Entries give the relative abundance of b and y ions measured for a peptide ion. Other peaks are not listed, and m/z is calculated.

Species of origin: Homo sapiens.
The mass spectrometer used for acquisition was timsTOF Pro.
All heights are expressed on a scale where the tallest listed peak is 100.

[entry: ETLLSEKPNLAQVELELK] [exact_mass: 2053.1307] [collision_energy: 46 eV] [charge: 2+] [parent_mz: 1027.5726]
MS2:
457.266=100 = b4
260.197=78 = y2
502.324=78 = y4
344.182=73 = b3
801.435=66 = b7
544.298=60 = b5
858.493=58 = y7
1196.652=47 = b11
1510.848=47 = y13
1042.614=39 = y9
631.366=38 = y5
730.435=38 = y6
1156.657=38 = y10
898.488=31 = b8
1253.710=15 = y11
929.530=7 = y8

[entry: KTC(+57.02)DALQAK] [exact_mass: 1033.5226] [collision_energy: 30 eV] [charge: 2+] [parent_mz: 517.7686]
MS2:
906.435=100 = y8
645.357=70 = y6
459.293=67 = y4
576.245=59 = b5
689.329=50 = b6
805.387=36 = y7
888.424=32 = b8

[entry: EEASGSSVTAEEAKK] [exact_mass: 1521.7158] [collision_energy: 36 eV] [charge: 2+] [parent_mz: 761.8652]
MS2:
776.415=100 = y7
259.092=97 = b2
675.367=84 = y6
919.400=81 = b10
561.215=79 = b6
330.130=76 = b3
275.208=71 = y2
604.330=66 = y5
848.363=61 = b9
1193.601=59 = y12
875.483=55 = y8
1049.547=52 = y10
346.245=46 = y3
962.515=44 = y9
1177.485=42 = b12
1264.638=37 = y13
475.287=36 = y4
1106.569=33 = y11

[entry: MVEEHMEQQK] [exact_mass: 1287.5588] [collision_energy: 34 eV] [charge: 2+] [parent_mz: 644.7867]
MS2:
403.230=100 = y3
800.372=66 = y6
1058.457=59 = y8
757.301=49 = b6
663.313=45 = y5
1142.460=31 = b9
1014.402=24 = b8

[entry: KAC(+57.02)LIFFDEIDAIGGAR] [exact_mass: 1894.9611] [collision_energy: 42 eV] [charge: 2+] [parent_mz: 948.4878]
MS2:
360.199=100 = y4
303.178=73 = y3
473.254=69 = b4
772.431=61 = y8
995.502=51 = b8
360.170=46 = b3
1163.569=41 = y11
1124.544=39 = b9
659.347=36 = y7
544.320=34 = y6
586.338=31 = b5
1237.629=12 = b10
1310.638=6 = y12

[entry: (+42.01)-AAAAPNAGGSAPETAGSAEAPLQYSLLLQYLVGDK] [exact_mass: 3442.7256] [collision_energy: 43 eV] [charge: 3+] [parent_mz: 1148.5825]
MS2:
327.166=100 = b4
256.129=79 = b3
666.321=64 = b8
319.161=58 = y3
810.374=55 = b10
1559.291=52 = y31(2+)
875.493=46 = y15(2+)
935.520=44 = y8
418.230=41 = y4
1282.168=41 = y24(2+)
1161.688=36 = y10
881.411=31 = b11
609.299=29 = b7
1248.720=14 = y11

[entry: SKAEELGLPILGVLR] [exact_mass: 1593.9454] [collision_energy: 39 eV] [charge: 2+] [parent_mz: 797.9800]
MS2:
767.514=100 = y7
287.171=55 = b3
416.214=50 = b4
557.377=40 = y5
387.271=39 = y3
880.598=36 = y8
937.619=34 = y9
1179.746=31 = y11
444.293=30 = y4
658.341=29 = b6
1050.703=25 = y10
288.203=24 = y2
545.257=21 = b5
828.446=21 = b8
715.362=20 = b7
216.134=19 = b2
670.461=17 = y6
1307.757=17 = b13
1151.667=16 = b11
1379.826=12 = y13
1308.789=12 = y12
1038.583=11 = b10

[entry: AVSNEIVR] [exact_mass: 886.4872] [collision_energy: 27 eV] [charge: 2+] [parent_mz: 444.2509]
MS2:
717.389=100 = y6
387.271=51 = y3
516.314=50 = y4
630.357=49 = y5
816.457=39 = y7